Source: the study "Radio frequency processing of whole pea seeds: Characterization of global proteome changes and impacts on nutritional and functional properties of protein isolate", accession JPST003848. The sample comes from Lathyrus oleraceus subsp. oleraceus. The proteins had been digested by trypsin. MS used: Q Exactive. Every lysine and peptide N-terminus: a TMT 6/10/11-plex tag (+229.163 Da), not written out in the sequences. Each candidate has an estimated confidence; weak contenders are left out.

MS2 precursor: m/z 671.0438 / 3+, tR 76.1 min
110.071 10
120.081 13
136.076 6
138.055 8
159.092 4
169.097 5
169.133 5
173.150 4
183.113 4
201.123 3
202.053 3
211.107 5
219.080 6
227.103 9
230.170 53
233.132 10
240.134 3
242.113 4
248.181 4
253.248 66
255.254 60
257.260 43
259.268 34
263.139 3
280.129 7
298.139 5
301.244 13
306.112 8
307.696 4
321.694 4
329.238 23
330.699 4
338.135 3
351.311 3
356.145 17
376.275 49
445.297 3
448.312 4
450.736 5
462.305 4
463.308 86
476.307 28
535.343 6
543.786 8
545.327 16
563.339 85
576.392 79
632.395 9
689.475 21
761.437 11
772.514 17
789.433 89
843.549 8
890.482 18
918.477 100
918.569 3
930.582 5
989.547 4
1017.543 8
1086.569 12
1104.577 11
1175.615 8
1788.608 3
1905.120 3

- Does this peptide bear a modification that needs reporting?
  Yes. What should be reported: oxidation on M10.

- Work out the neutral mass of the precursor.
  Evaluating 3 × (m/z − 1.00728) gives 2010.110 Da.

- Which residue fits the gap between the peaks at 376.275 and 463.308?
  Gap: 87.033 | Match: serine (S) | Residue mass: 87.032

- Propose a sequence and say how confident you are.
  VFSPEEVSAM(+15.99)ILSK (99%)

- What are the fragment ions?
  F immonium 120.081 | internal-LS-H2O 183.113 | internal-LS 201.123 | internal-AM(+15.99) 219.080 | internal-PE 227.103 | whole tag 230.170 | a1 301.244 | internal-SAM(+15.99) 306.112 | b1 329.238 | internal-PEE-H2O 338.135 | internal-PEE 356.145 | y1 376.275 | y2-H2O 445.297 | a2 448.312 | y2 463.308 | b2 476.307 | a3 535.343 | b3-H2O 545.327 | b3 563.339 | y3 576.392 | y4 689.475 | a5 761.437 | y5-CH4SO 772.514 | b5 789.433 | y6-CH4SO 843.549 | a6 890.482 | b6 918.477 | y7-CH4SO 930.582 | a7 989.547 | b7 1017.543 | b8-H2O 1086.569 | b8 1104.577 | b9 1175.615

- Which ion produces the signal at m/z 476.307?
  At m/z 476.307: b2, corresponding to the first 2 residues (VF), charge 1+.